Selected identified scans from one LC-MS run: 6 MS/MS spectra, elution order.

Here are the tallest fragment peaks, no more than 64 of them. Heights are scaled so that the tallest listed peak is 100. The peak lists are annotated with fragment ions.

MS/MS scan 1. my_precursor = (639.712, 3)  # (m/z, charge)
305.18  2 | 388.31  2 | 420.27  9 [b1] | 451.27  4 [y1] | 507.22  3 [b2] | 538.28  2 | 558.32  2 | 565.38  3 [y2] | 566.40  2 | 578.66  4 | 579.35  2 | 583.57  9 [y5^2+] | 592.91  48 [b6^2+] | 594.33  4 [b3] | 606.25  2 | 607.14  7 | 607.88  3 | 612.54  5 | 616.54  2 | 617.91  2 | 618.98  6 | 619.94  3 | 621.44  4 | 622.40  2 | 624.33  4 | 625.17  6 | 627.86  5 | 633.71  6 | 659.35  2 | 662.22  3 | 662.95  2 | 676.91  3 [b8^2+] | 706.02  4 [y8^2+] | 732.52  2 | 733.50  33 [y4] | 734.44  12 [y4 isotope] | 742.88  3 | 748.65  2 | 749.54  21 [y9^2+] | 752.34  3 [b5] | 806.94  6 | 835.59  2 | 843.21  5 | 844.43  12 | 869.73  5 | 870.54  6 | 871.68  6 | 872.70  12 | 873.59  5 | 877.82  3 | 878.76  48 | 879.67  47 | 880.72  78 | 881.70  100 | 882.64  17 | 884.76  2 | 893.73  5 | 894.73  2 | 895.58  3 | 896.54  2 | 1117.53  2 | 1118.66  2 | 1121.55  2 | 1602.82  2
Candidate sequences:
1. [+304.2071]-DSSGTK[+304.2071]PANK[+304.2071]: 99%
Modifications: a TMTpro tag on the N-terminus, a TMTpro tag on K6 and a TMTpro tag on K10 | Observed mass: 1916.114 Da

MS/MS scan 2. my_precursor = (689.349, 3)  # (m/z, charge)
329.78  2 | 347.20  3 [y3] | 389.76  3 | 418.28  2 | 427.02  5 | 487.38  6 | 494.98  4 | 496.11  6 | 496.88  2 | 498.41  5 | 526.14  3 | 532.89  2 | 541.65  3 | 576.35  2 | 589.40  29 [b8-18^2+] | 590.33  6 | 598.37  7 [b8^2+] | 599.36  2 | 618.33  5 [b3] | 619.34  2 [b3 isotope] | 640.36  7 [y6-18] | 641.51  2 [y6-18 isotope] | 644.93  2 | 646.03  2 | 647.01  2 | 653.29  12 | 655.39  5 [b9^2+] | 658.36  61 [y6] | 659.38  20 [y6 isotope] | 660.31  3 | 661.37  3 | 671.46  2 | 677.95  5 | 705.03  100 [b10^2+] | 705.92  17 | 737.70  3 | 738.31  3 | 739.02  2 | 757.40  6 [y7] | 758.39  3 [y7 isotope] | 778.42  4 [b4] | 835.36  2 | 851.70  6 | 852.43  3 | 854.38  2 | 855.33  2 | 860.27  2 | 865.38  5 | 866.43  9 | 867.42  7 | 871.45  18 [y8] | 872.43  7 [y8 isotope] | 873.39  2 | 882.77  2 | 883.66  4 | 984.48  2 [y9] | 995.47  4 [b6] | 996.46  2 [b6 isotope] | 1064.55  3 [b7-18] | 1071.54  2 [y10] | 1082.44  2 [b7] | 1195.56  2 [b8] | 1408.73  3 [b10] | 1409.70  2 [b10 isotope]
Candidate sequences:
1. [+304.2071]-EALC[+57.0215]GC[+57.0215]SINVPTLDGR: 99%
Modifications: a TMTpro tag on the N-terminus, carbamidomethylation on C4 and carbamidomethylation on C6 | Observed mass: 2065.025 Da

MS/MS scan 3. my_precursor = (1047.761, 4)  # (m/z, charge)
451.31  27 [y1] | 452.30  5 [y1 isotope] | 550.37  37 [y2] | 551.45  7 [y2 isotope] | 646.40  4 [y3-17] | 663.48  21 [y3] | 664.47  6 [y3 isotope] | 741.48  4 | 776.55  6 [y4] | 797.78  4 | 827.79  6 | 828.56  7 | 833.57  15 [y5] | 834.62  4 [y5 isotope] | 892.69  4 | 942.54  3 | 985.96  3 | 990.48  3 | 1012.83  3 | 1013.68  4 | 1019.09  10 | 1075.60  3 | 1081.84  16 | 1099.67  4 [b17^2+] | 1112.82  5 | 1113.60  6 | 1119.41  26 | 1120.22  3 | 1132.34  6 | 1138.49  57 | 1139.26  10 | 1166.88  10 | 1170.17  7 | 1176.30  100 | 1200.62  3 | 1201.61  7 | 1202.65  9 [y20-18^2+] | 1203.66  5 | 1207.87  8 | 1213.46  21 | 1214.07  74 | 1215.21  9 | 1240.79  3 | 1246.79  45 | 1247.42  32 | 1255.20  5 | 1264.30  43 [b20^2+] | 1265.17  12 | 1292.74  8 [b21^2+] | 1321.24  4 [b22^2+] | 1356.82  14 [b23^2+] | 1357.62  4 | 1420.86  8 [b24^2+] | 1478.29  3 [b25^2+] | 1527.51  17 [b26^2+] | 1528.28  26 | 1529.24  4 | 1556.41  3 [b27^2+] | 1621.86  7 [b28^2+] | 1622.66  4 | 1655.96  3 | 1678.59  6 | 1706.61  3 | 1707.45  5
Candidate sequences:
1. [+304.2071]-GTGC[+57.0215]EPEEAVM[+15.9949]IGDDC[+57.0215]RDDVGGAQDVGMLGILVK[+304.2071]: 99%
Modifications: a TMTpro tag on the N-terminus, carbamidomethylation on C4, oxidation on M11, carbamidomethylation on C16 and a TMTpro tag on K34 | Observed mass: 4187.015 Da

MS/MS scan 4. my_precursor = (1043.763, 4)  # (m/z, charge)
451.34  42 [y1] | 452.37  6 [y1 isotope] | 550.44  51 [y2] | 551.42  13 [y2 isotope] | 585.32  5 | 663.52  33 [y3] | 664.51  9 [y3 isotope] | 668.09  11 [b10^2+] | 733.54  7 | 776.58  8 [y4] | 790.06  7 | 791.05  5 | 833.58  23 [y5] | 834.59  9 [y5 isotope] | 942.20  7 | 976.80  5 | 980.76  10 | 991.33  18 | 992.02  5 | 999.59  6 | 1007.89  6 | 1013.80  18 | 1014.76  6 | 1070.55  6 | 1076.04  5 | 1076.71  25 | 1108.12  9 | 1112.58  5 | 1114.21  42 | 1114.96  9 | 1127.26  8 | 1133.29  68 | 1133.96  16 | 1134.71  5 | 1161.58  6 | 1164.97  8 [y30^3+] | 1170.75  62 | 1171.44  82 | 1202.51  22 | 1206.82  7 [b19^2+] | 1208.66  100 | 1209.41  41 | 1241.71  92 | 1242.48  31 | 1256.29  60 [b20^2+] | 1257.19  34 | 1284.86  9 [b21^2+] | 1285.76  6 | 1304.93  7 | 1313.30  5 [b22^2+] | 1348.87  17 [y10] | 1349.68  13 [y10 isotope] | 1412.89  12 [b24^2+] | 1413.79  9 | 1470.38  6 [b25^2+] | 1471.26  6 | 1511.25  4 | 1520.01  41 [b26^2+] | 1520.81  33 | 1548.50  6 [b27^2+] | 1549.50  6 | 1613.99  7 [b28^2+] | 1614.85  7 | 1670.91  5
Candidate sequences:
1. [+304.2071]-GTGC[+57.0215]EPEEAVMIGDDC[+57.0215]RDDVGGAQDVGMLGILVK[+304.2071]: 90%
Modifications: a TMTpro tag on the N-terminus, carbamidomethylation on C4, carbamidomethylation on C16 and a TMTpro tag on K34 | Observed mass: 4171.023 Da

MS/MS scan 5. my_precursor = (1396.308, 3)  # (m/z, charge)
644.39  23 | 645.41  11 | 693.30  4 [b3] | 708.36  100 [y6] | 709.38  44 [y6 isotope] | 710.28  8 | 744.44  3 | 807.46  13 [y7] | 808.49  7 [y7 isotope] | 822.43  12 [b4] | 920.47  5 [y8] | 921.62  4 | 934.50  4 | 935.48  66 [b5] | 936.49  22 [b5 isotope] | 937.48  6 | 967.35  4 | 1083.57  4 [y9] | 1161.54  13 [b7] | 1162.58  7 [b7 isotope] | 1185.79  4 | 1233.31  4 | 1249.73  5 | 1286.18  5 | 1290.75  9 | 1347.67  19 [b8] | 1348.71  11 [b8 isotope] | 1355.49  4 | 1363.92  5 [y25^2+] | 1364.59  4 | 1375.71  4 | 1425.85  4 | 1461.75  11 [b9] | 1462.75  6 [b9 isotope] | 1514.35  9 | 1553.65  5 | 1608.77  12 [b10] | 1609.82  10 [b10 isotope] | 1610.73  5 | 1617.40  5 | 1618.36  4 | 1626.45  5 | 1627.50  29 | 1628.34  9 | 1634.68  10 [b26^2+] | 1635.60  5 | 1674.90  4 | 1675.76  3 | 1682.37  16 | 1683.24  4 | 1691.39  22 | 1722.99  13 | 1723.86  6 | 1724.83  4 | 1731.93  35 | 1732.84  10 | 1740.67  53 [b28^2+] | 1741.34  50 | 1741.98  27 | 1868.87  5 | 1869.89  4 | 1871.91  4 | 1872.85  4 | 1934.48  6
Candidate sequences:
1. [+304.2071]-C[+57.0215]VEELPEWNFDGSSTLQSEGSNSDMYLVPAAM[+15.9949]FR: 90%
Modifications: a TMTpro tag on the N-terminus, carbamidomethylation on C1 and oxidation on M32 | Observed mass: 4185.902 Da

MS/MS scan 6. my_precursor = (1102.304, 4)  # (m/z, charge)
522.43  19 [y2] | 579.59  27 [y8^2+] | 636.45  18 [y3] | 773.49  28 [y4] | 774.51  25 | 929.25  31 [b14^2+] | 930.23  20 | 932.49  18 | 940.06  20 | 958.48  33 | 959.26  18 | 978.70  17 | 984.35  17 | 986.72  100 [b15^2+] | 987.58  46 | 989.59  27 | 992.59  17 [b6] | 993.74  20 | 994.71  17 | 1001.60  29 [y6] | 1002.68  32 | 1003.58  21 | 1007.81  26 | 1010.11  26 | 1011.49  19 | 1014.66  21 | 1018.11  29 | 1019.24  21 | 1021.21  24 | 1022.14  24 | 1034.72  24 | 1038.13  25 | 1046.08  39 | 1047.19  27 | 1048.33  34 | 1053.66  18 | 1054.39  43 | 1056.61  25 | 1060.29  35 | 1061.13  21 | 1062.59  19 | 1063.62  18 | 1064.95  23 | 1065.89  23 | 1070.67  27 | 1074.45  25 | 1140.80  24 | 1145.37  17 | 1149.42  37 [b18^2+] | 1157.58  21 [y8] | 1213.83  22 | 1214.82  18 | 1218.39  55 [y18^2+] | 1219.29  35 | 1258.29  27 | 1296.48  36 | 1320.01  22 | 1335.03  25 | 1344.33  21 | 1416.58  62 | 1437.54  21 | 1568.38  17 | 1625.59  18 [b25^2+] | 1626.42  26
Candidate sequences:
1. [+304.2071]-TPEVTC[+57.0215]VVVDVSHEDPEVQFNWYVDGVEVHNAK[+304.2071]: 90%
Modifications: a TMTpro tag on the N-terminus, carbamidomethylation on C6 and a TMTpro tag on K33 | Observed mass: 4405.187 Da

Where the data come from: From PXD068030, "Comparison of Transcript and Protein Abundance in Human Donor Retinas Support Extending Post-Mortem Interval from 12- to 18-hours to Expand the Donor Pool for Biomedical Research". The sample derives from Homo sapiens. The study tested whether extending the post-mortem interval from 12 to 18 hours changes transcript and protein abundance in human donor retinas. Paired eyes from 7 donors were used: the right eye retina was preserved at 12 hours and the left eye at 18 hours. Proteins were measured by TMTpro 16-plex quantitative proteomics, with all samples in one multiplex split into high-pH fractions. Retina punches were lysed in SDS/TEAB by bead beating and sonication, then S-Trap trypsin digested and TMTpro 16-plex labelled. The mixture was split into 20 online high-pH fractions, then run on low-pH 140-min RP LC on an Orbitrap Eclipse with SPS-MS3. Peptides were produced with trypsin as the protease. Fragmentation by CID; spectra measured on Orbitrap Eclipse. Low-resolution MS/MS; allow 0.5 m/z on fragment masses.